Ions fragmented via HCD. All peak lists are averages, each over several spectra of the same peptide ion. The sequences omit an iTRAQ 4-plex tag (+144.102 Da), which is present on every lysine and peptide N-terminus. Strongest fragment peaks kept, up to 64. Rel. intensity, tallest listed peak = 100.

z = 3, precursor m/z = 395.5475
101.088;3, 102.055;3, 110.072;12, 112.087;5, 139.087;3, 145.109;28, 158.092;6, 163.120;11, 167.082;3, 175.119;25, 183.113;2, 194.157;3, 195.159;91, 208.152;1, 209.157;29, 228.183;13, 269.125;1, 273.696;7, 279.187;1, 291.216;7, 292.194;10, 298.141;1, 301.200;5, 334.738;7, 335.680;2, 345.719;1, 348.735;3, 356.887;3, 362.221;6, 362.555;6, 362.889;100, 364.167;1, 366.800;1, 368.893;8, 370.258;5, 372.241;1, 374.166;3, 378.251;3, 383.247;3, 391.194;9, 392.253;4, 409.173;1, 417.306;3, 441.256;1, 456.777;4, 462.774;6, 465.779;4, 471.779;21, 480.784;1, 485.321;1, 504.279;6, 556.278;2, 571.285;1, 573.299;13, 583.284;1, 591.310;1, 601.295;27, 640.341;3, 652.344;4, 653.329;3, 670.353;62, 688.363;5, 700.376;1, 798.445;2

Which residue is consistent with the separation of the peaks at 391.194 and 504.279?
Spacing 113.085 -> leucine or isoleucine (L/I), residue mass 113.084.

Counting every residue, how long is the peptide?
Its length is 7 residues.

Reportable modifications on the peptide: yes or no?
Yes; phosphorylation on S3.

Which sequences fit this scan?
KPS[Phospho]LSER (0.99)

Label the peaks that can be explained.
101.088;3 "n/a", 102.055;3 "imm E", 110.072;12 "n/a", 112.087;5 "imm R-17", 139.087;3 "n/a", 145.109;28 "whole tag", 158.092;6 "y1-17", 163.120;11 "n/a", 167.082;3 "n/a", 175.119;25 "y1", 183.113;2 "n/a", 194.157;3 "n/a", 195.159;91 "n/a", 208.152;1 "n/a", 209.157;29 "b1^2+", 228.183;13 "n/a", 269.125;1 "n/a", 273.696;7 "n/a", 279.187;1 "n/a", 291.216;7 "n/a", 292.194;10 "b3-98^2+", 298.141;1 "n/a", 301.200;5 "n/a", 334.738;7 "n/a", 335.680;2 "y6-98^2+", 345.719;1 "n/a", 348.735;3 "b4-98^2+", 356.887;3 "n/a", 362.221;6 "n/a", 362.555;6 "n/a", 362.889;100 "prec-98^3+", 364.167;1 "n/a", 366.800;1 "n/a", 368.893;8 "n/a", 370.258;5 "n/a", 372.241;1 "n/a", 374.166;3 "y3-17", 378.251;3 "n/a", 383.247;3 "n/a", 391.194;9 "y3", 392.253;4 "b5-98^2+", 409.173;1 "n/a", 417.306;3 "b1", 441.256;1 "n/a", 456.777;4 "b6-98^2+", 462.774;6 "n/a", 465.779;4 "n/a", 471.779;21 "n/a", 480.784;1 "n/a", 485.321;1 "n/a", 504.279;6 "y4", 556.278;2 "n/a", 571.285;1 "n/a", 573.299;13 "y5-98", 583.284;1 "n/a", 591.310;1 "n/a", 601.295;27 "n/a", 640.341;3 "n/a", 652.344;4 "n/a", 653.329;3 "n/a", 670.353;62 "y6-98", 688.363;5 "n/a", 700.376;1 "n/a", 798.445;2 "n/a"

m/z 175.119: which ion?
m/z 175.119 is assigned as y1, that is, the last residue (R), charge 1+.

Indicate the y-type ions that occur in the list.
y1, y3 and y4.

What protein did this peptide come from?
Inositol 1,4,5-triphosphate receptor associated 2 (Irag2, Q60664), residues 441 to 447.

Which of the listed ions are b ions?
b1.